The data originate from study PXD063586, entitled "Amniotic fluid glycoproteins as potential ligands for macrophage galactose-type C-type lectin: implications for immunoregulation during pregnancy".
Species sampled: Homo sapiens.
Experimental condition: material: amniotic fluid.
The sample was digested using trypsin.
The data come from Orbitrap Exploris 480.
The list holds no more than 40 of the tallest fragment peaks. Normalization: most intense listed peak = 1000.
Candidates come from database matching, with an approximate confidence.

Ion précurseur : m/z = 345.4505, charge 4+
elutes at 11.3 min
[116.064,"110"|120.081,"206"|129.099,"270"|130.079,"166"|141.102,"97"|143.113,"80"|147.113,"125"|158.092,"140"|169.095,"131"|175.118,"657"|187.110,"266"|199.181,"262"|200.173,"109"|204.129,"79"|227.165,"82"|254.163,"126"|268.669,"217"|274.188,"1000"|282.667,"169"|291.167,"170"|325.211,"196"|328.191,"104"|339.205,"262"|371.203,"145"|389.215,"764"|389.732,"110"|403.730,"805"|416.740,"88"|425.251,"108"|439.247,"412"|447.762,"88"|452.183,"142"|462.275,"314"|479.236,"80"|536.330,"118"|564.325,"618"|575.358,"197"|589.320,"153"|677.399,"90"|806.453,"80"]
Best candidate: (cam)-LKQHIEAIDVR
Match confidence: 45%
Could also be: LKQH(cam)IEAIDVR (15%); LK(cam)QHIEAIDVR (15%); none of these (25%)
Positional isomers that this scan does not fully resolve.
Measured neutral mass: 1377.773 Da
Fragment matches, assuming the first:
141.102 b2-H2O 2+
158.092 y1-NH3
175.118 y1
274.188 y2
282.667 b4 2+
339.205 b5 2+
371.203 y3-H2O
389.215 y3
403.730 b6 2+
439.247 b7 2+
536.330 a4
564.325 b4
806.453 b6